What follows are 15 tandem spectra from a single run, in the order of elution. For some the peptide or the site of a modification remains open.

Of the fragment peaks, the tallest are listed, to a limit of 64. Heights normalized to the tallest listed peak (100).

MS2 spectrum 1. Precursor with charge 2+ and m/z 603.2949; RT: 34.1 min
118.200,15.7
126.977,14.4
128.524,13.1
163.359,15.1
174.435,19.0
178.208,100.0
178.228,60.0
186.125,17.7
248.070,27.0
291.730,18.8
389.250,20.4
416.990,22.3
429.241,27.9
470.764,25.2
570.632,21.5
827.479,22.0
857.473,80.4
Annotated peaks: 248.07 (b2); 389.25 (y2); 429.24 (y6^2); 470.76 (y7-18^2); 857.47 (y6)
Proposed sequence: C(cam)STPEEIK(gg)K
Conf.: 75%
Alternative assignments: C(cam)STPEEIKK(gg) (prob. 15%)
The fragments leave the site open.
Species: Homo sapiens; Observed mass: 1204.575 Da

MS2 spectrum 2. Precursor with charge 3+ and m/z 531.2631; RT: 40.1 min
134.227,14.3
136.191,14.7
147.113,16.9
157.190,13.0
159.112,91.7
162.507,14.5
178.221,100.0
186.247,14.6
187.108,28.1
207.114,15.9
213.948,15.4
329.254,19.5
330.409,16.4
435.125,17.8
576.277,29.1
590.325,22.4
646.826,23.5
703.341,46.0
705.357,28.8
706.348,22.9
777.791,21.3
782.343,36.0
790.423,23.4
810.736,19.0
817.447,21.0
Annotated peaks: 147.11 (y1); 159.11 (a2); 187.11 (b2); 590.33 (y4); 703.34 (y11^2); 705.36 (y5)
Proposed sequence: SVPTTQC(cam)LDNSK(gg)K
Conf.: 85%
Mods: carbamidomethylation on C7 and a diglycine remnant of ubiquitin on K12; Bonds covered: 4 of 12; Species: Homo sapiens; Observed mass: 1590.767 Da

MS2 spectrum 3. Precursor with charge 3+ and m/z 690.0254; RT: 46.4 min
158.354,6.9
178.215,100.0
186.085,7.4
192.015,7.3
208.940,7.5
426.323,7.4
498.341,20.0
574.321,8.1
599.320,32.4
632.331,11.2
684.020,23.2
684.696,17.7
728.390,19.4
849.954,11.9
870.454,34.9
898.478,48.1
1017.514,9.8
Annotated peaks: 186.09 (b2); 498.34 (y4); 599.32 (y15^3); 684.02 (p-18^3); 728.39 (y11^2); 849.95 (y14^2); 870.45 (y7); 898.48 (y15^2)
Proposed sequence: QGSPGSVSK(gg)QKPC(cam)DLPLR
Conf.: 60%
Alternative assignments: QGSPGSVSKQK(gg)PC(cam)DLPLR (prob. 30%)
The fragments leave the site open.
Species: Homo sapiens; Observed mass: 2067.054 Da

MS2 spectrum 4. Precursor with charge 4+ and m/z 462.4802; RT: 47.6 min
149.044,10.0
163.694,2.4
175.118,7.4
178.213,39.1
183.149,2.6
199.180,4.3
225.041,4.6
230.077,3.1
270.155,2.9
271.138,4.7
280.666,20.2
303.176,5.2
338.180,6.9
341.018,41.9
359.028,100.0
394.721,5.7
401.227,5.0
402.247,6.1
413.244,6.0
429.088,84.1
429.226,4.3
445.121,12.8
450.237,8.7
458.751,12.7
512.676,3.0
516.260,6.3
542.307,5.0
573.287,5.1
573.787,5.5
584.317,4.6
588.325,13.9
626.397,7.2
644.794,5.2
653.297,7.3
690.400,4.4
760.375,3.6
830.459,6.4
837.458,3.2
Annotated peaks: 175.12 (y1); 280.67 (y5^2); 338.18 (y6^2); 394.72 (y7^2); 401.23 (a2); 429.23 (b2); 450.24 (y8-17^2); 458.75 (y8^2); 516.26 (y9^2); 542.31 (b3); 573.29 (y10^2); 573.79 (y10^2 M+1); 644.79 (y11-17^2); 653.30 (y11^2)
Proposed sequence: K(gg)WLC(cam)NDQIDAGTRR
Conf.: 99%
Mods: a diglycine remnant of ubiquitin on K1 and carbamidomethylation on C4; Bonds covered: 9 of 13; Species: Homo sapiens; Observed mass: 1845.892 Da

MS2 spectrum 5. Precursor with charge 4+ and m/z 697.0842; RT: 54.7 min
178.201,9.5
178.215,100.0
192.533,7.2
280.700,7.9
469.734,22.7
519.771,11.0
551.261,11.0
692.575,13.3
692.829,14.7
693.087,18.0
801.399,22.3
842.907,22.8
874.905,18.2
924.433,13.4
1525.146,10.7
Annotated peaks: 469.73 (b8^2); 519.77 (y8^2); 551.26 (b9^2); 692.58 (p-18^4); 692.83 (p-17^4); 801.40 (b7); 842.91 (y14^2); 924.43 (y15^2)
Proposed sequence: RGQTC(cam)VVHYTGMLEDGK(gg)KFDSSR
Conf.: 35%
Alternative assignments: RGQTC(cam)VVHYTGMLEDGKK(gg)FDSSR (prob. 25%)
The fragments leave the site open.
Observed mass: 2784.308 Da

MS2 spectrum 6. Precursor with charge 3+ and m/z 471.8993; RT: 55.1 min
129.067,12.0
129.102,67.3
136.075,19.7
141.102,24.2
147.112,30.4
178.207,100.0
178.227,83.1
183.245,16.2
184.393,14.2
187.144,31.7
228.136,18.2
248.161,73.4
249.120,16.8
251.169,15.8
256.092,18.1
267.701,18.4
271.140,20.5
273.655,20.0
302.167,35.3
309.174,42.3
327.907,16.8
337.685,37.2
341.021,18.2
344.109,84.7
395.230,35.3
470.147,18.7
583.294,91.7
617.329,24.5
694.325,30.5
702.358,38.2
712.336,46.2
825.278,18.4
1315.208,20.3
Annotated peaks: 129.10 (y1-18); 141.10 (a2); 147.11 (y1); 248.16 (y2); 395.23 (y3); 583.29 (y5); 694.33 (y6-18); 702.36 (b6); 712.34 (y6)
Proposed sequence: APK(gg)SGFEGMFTK
Conf.: 90%
Mods: a diglycine remnant of ubiquitin on K3; Bonds covered: 5 of 11; Species: Homo sapiens; Observed mass: 1412.676 Da

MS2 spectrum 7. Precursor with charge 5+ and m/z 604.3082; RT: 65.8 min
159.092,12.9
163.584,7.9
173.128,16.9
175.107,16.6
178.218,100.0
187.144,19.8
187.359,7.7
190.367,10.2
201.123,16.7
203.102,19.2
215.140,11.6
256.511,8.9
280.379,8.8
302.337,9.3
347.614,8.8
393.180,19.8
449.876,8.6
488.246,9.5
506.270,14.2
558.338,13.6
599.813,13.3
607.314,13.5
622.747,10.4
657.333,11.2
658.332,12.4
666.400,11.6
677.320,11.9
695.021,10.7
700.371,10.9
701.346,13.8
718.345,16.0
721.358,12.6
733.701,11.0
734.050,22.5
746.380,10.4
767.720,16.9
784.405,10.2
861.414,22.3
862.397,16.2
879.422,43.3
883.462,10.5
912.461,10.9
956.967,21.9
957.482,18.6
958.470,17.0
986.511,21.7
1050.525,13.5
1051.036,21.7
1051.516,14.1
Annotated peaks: 159.09 (W immonium); 175.11 (a2); 203.10 (b2); 393.18 (y3); 488.25 (b4); 506.27 (y4); 607.31 (y5); 677.32 (b11^2); 721.36 (y6); 784.41 (y14^2); 861.41 (y8-18); 862.40 (y8-17); 879.42 (y8); 956.97 (b16^2)
Proposed sequence: TTWVTK(gg)HAAENPGKYNILGTNTIMDK
Conf.: 75%
Alternative assignments: TTWVTKHAAENPGK(gg)YNILGTNTIMDK (prob. 15%)
The fragments leave the site open.
Species: Homo sapiens; Observed mass: 3016.505 Da

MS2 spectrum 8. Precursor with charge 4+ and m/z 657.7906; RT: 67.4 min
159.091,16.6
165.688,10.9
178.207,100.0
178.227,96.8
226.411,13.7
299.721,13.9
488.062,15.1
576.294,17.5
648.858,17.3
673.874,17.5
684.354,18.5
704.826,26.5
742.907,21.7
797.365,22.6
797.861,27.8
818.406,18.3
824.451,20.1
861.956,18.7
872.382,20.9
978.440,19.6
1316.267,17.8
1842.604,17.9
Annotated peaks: 159.09 (W immonium); 576.29 (y4); 797.37 (y12^2); 797.86 (y12^2 M+1); 818.41 (y6); 978.44 (y7)
Proposed sequence: GGEEFGESK(gg)WDSNIC(cam)ELHYTR
Conf.: 60%
Observed mass: 2627.133 Da

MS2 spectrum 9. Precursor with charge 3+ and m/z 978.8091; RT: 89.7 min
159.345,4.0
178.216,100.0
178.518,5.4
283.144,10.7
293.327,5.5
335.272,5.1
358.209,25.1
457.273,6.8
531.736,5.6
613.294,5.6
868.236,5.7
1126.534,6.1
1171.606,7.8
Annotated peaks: 283.14 (a2); 358.21 (y3); 457.27 (y4); 613.29 (internal-PWTID); 1171.61 (y10)
Proposed sequence: FYPWTIDNK(gg)YYSADINLC(cam)VVPNK
Conf.: 60%
Observed mass: 2933.405 Da

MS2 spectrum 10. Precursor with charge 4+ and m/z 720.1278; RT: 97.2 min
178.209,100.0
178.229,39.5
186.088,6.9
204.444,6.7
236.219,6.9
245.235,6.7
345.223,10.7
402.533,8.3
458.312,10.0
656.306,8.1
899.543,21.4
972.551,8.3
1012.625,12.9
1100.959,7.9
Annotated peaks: 345.22 (y3); 458.31 (y4); 899.54 (y7); 1012.63 (y8)
Proposed sequence: C(cam)SLALPHDESVTQLGQELAQK(gg)LGLR
Conf.: 60%
Observed mass: 2876.482 Da

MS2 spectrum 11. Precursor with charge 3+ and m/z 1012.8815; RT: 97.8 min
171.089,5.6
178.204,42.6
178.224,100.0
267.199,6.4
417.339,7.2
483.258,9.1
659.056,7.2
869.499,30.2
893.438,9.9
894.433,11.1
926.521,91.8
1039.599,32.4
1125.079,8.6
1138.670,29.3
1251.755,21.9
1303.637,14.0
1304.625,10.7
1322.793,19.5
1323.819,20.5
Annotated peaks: 483.26 (b5-18); 869.50 (y7); 893.44 (b16^2); 926.52 (y8); 1039.60 (y9); 1138.67 (y10); 1251.76 (y11); 1303.64 (b11); 1322.79 (y12)
Proposed sequence: LAQTSDVNK(gg)MTPSNIAIVLGPNLLWAR
Conf.: 90%
Mods: a diglycine remnant of ubiquitin on K9; Bonds covered: 7 of 26; Species: Homo sapiens; Observed mass: 3035.623 Da

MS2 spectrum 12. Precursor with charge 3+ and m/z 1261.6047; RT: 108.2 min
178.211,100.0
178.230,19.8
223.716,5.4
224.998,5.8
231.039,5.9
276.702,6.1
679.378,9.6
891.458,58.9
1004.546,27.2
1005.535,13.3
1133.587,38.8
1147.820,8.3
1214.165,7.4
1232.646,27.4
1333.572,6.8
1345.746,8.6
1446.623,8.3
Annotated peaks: 679.38 (y5); 891.46 (y7); 1004.55 (y8); 1133.59 (y9); 1232.65 (y10); 1345.75 (y11)
Proposed sequence: SLDMEK(gg)GVENDLSYQNIEEEIVELPDLDYLR
Conf.: 60%
Observed mass: 3781.792 Da

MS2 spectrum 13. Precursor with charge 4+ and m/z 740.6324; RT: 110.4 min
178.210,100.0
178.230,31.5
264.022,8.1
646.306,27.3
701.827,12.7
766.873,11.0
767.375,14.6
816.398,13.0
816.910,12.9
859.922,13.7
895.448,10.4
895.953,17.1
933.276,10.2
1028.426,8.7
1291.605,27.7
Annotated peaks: 646.31 (y12^2); 701.83 (y13-17^2); 766.87 (y14^2); 767.38 (y14^2 M+1); 816.40 (y15^2); 859.92 (y16^2); 895.45 (y17^2); 895.95 (y17^2 M+1); 1291.61 (y12)
Proposed sequence: GVC(cam)TGWLALLVASVLQPNIHASHEDSGK
Conf.: 60%
Observed mass: 2958.500 Da

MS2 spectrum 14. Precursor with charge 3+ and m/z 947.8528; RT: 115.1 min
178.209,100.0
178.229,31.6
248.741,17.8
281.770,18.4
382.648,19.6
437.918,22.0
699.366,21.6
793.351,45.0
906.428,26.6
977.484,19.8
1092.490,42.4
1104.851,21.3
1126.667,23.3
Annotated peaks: 793.35 (y6); 906.43 (y7); 977.48 (y8); 1092.49 (y9)
Proposed sequence: LLK(gg)FPEIVAPLLTSIDAISLEC(cam)ER
Conf.: 60%
Observed mass: 2840.537 Da

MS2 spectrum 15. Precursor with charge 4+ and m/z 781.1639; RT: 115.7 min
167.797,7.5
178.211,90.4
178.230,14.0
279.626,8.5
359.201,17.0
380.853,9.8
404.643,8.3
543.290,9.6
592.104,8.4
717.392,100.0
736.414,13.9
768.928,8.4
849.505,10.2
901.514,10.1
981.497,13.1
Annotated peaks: 359.20 (y6^2); 717.39 (y6); 736.41 (b6); 901.51 (y8)
Proposed sequence: TNFFLLLQAVNSHC(cam)FPAFLAIPPTQFK
Conf.: 60%
Observed mass: 3120.626 Da

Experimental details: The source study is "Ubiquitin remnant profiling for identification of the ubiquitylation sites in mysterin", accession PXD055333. Organism of origin: Homo sapiens. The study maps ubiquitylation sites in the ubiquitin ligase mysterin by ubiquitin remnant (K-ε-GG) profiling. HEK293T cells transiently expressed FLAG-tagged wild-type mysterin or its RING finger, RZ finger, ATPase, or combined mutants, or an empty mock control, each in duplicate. The sample: strain: HEK293T; material: cells; genotype: mysterin RING finger mutant (H4014N) overexpression; extract: K-ε-GG ubiquitin remnant peptide enrichment. Digested with trypsin. Run on Orbitrap Fusion Lumos, fragmented with HCD.